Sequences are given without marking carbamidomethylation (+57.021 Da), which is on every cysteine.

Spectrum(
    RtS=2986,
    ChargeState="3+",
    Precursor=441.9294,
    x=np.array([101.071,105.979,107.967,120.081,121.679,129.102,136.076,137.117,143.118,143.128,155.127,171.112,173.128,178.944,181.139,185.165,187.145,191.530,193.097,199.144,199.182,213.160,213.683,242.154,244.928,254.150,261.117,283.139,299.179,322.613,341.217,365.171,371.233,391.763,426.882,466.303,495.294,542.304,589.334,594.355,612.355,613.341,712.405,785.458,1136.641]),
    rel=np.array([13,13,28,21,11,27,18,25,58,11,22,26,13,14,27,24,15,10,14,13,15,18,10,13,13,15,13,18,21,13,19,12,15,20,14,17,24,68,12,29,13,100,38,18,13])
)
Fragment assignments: [(155.127, "y1 +K(+8)"), (242.154, "y2 +S"), (299.179, "y3 +G"), (542.304, "y6 +VGS"), (613.341, "y7 +A"), (712.405, "y8 +V"), (213.160, "b2 +VL"), (341.217, "b3 +Q"), (137.117, "y1-H2O"), (495.294, "b5-H2O"), (594.355, "b6-H2O"), (185.165, "a2"), (101.071, "imm(Q)")]
Suggested sequence: VLQATVVAVGSGSK(+8) 0.99
Molecular formula: C51[13C]6H102N14[15N]2O19
Theoretical neutral mass: 1322.7649 Da
Error: +1.1 ppm
Intensity explained: 43%
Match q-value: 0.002
Protein match: 10 kDa heat shock protein, mitochondrial (HSPE1, P61604)
Organism: Homo sapiens
Observed mass: 1322.766 Da

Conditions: Taxon: Homo sapiens. The digest was prepared with trypsin. Tandem mass spectra were obtained on Q Exactive by means of HCD fragmentation.